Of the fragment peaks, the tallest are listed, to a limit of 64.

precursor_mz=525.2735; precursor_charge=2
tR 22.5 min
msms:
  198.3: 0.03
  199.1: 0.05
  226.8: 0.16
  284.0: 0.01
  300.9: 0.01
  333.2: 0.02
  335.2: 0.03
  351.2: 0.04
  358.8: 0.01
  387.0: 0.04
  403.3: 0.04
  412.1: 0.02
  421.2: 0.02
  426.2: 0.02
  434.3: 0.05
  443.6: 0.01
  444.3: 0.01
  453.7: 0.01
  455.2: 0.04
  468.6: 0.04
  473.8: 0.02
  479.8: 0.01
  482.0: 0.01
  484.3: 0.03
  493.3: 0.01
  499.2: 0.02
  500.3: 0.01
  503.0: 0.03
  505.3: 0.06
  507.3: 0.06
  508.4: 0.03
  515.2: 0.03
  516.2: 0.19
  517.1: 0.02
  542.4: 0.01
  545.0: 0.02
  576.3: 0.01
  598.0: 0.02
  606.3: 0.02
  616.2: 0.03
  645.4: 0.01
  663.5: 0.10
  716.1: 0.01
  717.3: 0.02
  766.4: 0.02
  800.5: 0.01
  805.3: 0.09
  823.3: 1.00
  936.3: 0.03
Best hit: IIGCGTATTGR
Confidence: secure
Modifications: none
Monoisotopic mass: 1048.5335 Da
Bond coverage: 6 of 10
Protein match: Aldehyde ferredoxin oxidoreductase C-terminal domain-containing protein (Defa_04250, A0ABQ0E5E6)
Position in protein: 391-401
Order not shown by the fragments: G5-T6, T8-R11
Assigned peaks: 434.3 is y4, 505.3 is y5 +A, 663.5 is y7 +GT, 766.4 is y8 +C, 823.3 is y9 +G, 936.3 is y10 +I, 468.6 is y10^2, 226.8 is b2 +II, 387.0 is b4 +GC, 616.2 is b7 +GTA, 805.3 is y9-H2O, 199.1 is a2, 516.2 is precursor-H2O^2

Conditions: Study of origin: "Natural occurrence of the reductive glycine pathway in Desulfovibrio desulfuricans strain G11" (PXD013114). The sample was obtained from Desulfovibrio falkowii. The sample: strain: G11 (DSM 7057); material: cells; medium: heterotrophic (acetate/H2/CO2/sulphate); time: late exponential phase. enzyme=trypsin. Setup: LTQ Orbitrap, CID. Low-resolution MS/MS; allow 0.5 m/z on fragment masses.